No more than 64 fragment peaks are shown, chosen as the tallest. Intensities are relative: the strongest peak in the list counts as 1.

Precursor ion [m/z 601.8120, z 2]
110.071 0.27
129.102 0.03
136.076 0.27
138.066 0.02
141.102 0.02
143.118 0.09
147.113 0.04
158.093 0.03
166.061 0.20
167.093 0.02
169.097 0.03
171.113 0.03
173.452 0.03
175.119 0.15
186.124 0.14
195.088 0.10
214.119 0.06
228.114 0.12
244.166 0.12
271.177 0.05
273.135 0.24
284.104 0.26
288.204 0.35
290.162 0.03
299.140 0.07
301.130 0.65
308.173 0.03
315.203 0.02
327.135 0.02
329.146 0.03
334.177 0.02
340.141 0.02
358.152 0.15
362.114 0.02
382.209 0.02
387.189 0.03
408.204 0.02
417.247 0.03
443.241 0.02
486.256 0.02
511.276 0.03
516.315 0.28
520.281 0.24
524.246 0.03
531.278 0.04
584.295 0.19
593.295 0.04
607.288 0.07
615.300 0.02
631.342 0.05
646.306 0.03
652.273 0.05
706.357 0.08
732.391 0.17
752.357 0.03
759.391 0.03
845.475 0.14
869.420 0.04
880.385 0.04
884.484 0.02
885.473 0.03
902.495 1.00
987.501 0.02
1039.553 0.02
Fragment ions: 175.119 [y1] | 288.204 [y2] | 417.247 [y3] | 516.315 [y4] | 631.342 [y5] | 732.391 [y6] | 845.475 [y7] | 902.495 [y8] | 1039.553 [y9] | 520.281 [y9++] | 301.130 [b2] | 358.152 [b3] | 158.093 [y1-NH3] | 271.177 [y2-NH3] | 884.484 [y8-H2O] | 885.473 [y8-NH3] | 443.241 [y8-NH3++] | 511.276 [y9-H2O++] | 340.141 [b3-H2O] | 273.135 [a2] | 593.295 [prec-NH3++] | 167.093 [internal HG-CO] | 195.088 [internal HG] | 308.173 [internal HGL] | 387.189 [internal GLTD] | 110.071 [imm H] | 136.076 [imm Y]
Top candidate: YHGLTDVEIR
Assignment confidence: 99%
Mods: none
Chemical formula: C53H83N15O17
Calculated monoisotopic mass: 1201.6091 Da
Error: +0.3 ppm
Explained intensity: 67%
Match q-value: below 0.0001
Precursor neutral mass: 1201.609 Da
Order not fixed by the main ion series: none
Looks chimeric with: GIYYVSNC(cam)VK [z=2] - 147.113 [y1] | 171.113 [b2] | 334.177 [b3] | 607.288 [y5] | 706.357 [y6] | 869.420 [y7]

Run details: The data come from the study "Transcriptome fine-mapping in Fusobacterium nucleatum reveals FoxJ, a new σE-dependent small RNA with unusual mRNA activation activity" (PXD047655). The sample analysed here came from Fusobacterium nucleatum subsp. nucleatum ATCC 23726. The sample: strain: ATCC 23726; material: cells; genome: NZ_CP028109.1. The protein sample was treated with trypsin for digestion. Instrument: Orbitrap Fusion, HCD.